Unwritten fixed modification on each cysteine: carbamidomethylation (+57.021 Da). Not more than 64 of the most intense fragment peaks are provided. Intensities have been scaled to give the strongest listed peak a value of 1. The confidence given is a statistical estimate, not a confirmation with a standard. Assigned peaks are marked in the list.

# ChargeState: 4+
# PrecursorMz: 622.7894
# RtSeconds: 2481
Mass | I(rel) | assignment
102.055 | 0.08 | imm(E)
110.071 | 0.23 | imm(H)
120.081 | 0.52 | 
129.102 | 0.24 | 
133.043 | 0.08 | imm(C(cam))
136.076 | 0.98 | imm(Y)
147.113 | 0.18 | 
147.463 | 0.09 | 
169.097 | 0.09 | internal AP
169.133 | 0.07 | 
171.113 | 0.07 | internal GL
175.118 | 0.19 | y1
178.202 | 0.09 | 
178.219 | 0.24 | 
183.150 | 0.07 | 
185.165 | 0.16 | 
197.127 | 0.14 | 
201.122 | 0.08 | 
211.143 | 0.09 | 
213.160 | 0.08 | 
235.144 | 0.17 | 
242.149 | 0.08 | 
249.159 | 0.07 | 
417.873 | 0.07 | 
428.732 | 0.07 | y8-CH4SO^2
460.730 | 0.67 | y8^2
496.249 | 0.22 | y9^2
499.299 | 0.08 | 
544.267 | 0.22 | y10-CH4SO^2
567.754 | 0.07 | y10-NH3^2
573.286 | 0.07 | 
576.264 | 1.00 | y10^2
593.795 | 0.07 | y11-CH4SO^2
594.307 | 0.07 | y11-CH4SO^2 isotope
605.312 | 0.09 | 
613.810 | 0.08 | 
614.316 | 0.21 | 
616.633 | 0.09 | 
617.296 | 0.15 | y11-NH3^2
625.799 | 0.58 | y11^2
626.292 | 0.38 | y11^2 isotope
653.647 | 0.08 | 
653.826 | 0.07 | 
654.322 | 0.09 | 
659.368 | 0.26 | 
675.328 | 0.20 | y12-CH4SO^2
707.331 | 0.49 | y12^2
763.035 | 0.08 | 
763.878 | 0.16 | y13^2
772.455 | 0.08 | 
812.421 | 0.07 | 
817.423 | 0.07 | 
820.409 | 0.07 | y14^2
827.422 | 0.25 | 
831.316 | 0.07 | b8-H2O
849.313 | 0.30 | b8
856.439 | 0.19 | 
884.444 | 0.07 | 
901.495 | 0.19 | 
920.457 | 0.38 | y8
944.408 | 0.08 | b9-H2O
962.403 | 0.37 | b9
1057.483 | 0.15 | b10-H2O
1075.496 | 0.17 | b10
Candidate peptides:
1. TGLEM(+15.99)GDELLYVCAPGHIM(+15.99)GHR | probable, 90%
Modifications: oxidation on M5 and oxidation on M19; Elemental formula: C105H166N30O34S3; Mass error: -2.4 ppm; Cleavages seen: 8 of 21; Residues the ladder does not order: T1-E8, P15-H21

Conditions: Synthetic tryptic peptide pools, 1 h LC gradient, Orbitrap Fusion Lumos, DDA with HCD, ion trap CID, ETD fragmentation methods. Fragmentation type: HCD. Source: synthetic peptides.